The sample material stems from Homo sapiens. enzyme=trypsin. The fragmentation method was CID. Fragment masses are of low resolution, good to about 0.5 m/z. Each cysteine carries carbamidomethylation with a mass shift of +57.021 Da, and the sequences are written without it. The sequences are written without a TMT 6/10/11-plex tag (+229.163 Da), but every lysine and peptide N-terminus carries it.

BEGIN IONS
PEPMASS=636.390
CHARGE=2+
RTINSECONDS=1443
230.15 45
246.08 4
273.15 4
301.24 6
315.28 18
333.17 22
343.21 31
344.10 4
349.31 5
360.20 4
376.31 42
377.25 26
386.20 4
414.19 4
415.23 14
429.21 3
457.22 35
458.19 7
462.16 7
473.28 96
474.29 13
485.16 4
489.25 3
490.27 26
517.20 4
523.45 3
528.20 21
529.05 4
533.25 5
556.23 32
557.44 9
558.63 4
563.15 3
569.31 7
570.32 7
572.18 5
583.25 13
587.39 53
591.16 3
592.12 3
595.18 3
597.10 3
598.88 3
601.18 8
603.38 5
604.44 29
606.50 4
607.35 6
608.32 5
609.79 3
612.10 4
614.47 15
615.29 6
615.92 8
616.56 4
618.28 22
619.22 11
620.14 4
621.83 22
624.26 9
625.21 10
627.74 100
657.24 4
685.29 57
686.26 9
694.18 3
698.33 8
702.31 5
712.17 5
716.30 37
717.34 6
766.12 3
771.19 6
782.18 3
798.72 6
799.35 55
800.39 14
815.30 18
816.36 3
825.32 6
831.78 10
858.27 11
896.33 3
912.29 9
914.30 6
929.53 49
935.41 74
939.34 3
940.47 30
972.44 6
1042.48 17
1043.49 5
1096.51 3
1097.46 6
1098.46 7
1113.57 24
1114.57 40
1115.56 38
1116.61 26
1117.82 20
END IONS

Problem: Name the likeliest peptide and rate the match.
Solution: LNVENPK (very high)

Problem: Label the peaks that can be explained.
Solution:
* 376.31 = y1 +K
* 473.28 = y2 +P
* 587.39 = y3 +N
* 716.30 = y4 +E
* 815.30 = y5 +V
* 929.53 = y6 +N
* 343.21 = b1 +L
* 457.22 = b2 +N
* 556.23 = b3 +V
* 685.29 = b4 +E
* 799.35 = b5 +N
* 896.33 = b6 +P
* 569.31 = y3-H2O
* 570.32 = y3-NH3
* 698.33 = y4-H2O
* 315.28 = a1
* 429.21 = a2
* 528.20 = a3
* 627.74 = parent-H2O++
* 458.19 = b2 isotope
* 474.29 = y2 isotope
* 686.26 = b4 isotope
* 717.34 = y4 isotope
* 800.39 = b5 isotope
* 816.36 = y5 isotope

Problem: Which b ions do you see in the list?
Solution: b1, b2, b3, b4, b5 and b6.

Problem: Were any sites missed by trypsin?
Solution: No missed sites.

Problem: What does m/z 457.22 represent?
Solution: Peak m/z 457.22 -> b2: the first 2 residues (LN), charge 1+.